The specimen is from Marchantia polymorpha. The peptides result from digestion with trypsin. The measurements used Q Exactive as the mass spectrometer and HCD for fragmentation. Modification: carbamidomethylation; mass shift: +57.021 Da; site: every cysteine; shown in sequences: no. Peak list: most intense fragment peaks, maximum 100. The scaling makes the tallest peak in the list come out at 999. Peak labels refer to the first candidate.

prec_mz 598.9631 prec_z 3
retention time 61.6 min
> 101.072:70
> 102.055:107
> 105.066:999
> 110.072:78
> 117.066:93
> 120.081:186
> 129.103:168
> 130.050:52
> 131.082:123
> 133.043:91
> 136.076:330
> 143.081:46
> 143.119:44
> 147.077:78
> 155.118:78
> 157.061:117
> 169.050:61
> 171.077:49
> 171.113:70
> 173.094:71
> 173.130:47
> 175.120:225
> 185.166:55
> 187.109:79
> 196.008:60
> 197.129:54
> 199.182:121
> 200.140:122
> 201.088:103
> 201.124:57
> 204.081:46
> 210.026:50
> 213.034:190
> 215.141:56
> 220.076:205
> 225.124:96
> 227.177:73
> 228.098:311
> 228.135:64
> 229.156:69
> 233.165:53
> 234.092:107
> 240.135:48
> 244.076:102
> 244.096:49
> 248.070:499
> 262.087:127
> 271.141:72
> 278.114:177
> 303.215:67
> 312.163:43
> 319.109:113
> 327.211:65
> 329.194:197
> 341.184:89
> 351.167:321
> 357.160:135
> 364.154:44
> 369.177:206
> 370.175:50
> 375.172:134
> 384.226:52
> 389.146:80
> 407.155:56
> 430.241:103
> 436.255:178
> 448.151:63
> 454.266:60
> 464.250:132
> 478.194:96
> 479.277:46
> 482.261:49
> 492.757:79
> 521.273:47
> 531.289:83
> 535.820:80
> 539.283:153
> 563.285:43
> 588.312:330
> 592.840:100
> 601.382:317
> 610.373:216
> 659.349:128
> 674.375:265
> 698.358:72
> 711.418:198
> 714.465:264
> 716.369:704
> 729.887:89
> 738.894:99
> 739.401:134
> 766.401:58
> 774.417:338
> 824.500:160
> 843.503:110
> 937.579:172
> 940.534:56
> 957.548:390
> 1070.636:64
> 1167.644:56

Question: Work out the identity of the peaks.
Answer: 175.120 y_1 | 303.215 y_2 | 601.382 y_5 | 714.465 y_6 | 843.503 y_7 | 957.548 y_8 | 479.277 y_8++ | 1070.636 y_9 | 535.820 y_9++ | 592.840 y_10++ | 674.375 y_11++ | 738.894 y_12++ | 774.417 y_13++ | 248.070 b_2 | 319.109 b_3 | 448.151 b_4 | 940.534 y_8-NH3 | 1167.644 y_10-NH3 | 729.887 y_12-H2O++ | 220.076 a_2 | 364.154 int(AEY) | 389.146 int(EYN-H2O) | 407.155 int(EYN) | 478.194 int(AEYN) | 101.072 Q immonium | 102.055 E immonium | 133.043 C(cam) immonium | 136.076 Y immonium | 739.401 y_12++ M+1

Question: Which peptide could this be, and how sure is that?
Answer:
  SCAEYNINELGLQKR, probability 99%
Probably mixed in: CTLLTPQPLR (2+, m/z 599.83): 262.087 b_2 | 375.172 b_3 | 610.373 y_5 | 711.418 y_6 | 824.500 y_7